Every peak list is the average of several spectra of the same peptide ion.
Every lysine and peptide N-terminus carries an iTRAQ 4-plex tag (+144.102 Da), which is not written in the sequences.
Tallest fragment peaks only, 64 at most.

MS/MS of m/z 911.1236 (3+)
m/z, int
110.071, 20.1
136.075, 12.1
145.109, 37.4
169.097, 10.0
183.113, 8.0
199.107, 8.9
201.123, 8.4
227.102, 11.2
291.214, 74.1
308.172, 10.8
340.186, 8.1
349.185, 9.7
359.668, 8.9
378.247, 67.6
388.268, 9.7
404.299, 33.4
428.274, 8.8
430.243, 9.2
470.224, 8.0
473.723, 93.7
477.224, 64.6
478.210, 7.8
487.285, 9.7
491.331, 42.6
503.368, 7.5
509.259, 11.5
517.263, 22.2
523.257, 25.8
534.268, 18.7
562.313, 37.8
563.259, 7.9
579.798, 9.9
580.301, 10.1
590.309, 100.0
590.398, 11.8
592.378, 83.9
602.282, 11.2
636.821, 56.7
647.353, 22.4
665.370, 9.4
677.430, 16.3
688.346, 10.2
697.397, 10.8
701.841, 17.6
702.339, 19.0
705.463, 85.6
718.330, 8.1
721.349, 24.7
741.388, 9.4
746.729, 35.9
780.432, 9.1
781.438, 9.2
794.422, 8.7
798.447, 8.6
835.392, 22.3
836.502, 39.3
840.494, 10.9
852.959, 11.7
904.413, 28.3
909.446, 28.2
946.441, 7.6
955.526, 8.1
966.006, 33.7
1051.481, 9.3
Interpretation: EYGSHIDVLNMMLEDYSSVLK
Estimated confidence: 0.99
PTMs: only the fixed ones
Monoisotopic mass: 2730.3488 Da
Residues the ladder does not order: E1-H5, I6-D7, M12-E14
Fragment annotation:
110.071  imm(H)
136.075  imm(Y)
145.109  intact tag
291.214  y1
359.668  b5^2
404.299  y2
473.723  b7^2
503.368  y3
523.257  b8^2
534.268  y8-NH3^2
563.259  b4-H2O
579.798  b9^2
580.301  b9^2 M+1
590.398  y4
636.821  b10^2
677.430  y5
702.339  b11^2
718.330  b5
840.494  y6
946.441  b7
955.526  y7

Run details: Taxonomy: Plasmodium falciparum. MS2 fragmentation method: HCD.